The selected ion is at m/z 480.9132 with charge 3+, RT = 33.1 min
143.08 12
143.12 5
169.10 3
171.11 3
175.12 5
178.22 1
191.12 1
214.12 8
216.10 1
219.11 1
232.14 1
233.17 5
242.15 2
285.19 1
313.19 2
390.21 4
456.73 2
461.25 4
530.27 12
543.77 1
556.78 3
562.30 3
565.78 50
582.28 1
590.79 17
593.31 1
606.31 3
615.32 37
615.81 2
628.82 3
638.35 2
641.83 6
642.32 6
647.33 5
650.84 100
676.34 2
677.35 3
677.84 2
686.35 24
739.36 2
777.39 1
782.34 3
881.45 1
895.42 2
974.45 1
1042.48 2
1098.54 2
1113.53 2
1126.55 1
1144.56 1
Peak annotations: no assignments
Top hit: none found
Observed mass: 1439.718 Da

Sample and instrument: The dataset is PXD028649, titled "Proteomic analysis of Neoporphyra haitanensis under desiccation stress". Sample origin: Pyropia haitanensis. The sample: material: thalli; treatment: hydrated (control). The enzyme used for digestion was trypsin. Mass spectrometer: Orbitrap Fusion Lumos. Fragmentation method: HCD.